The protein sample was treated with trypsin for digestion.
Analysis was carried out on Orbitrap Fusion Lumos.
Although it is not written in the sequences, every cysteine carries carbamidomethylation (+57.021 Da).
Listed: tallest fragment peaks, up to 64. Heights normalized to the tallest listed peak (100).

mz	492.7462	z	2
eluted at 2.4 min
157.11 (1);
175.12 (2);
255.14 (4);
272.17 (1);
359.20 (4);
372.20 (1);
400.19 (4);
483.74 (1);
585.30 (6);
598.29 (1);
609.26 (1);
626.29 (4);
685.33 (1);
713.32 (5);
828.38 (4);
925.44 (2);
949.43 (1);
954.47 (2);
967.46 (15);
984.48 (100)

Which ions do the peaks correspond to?
157.11 = y1-18 | 175.12 = y1 | 255.14 = y2-17 | 272.17 = y2 | 359.20 = y3 | 372.20 = a3 | 400.19 = b3 | 483.74 = parent-18^2 | 585.30 = y5 | 598.29 = a5 | 609.26 = b5-17 | 626.29 = b5 | 685.33 = a6 | 713.32 = b6 | 828.38 = y7 | 984.48 = parent

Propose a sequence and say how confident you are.
1. RNEPESPR	high, 99%

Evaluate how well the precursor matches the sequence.
The computed m/z is 492.7465; the error is therefore -0.6 ppm.

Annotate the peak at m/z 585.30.
That peak, m/z 585.30, is y5: the last 5 residues (PESPR), charge 1+.

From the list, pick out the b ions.
b3, b5 and b6.